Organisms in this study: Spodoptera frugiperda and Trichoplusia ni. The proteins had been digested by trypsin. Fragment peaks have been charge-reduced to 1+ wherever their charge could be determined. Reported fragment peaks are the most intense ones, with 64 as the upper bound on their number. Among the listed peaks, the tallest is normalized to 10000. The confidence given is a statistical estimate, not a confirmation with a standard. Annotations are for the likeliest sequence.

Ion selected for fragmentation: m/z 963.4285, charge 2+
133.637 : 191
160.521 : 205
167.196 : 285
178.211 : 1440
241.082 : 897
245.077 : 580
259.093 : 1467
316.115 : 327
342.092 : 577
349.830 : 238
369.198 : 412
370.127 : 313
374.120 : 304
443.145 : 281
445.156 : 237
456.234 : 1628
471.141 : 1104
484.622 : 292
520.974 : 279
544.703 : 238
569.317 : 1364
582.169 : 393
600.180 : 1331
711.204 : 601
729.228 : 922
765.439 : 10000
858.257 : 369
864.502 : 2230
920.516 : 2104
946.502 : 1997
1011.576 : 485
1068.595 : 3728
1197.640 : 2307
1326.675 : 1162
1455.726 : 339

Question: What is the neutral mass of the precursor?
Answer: Mass (neutral) 1924.842 Da, computed as (m/z − 1.00728) × 2.

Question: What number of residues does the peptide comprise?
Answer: Its length is 17 residues.

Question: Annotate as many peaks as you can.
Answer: 241.08 internal-EE-H2O, 245.08 internal-DE, 259.09 internal-EE, 316.12 internal-EEG, 342.09 b3+, 369.20 y3+, 374.12 internal-DEE, 443.15 a4+, 445.16 internal-EEEG, 456.23 y4+, 471.14 b4+, 569.32 y5+, 582.17 b5-H2O+, 600.18 b5+, 711.20 b6-H2O+, 729.23 b6+, 765.44 y7+, 858.26 b7+, 864.50 y8+, 1011.58 y9+, 1068.60 y10+, 1197.64 y11+, 1326.68 y12+, 1455.73 y13+

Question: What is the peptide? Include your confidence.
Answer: [Gln->pyro-Glu]-QDDEEEEGFVPVISHGR
Confidence: 99%

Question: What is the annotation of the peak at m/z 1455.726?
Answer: That's y13+ at m/z 1455.726, in other words the last 13 residues (EEEGFVPVISHGR), charge 1+.

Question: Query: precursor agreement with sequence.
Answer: m/z calculated: 963.4292. Resulting error: -0.8 ppm.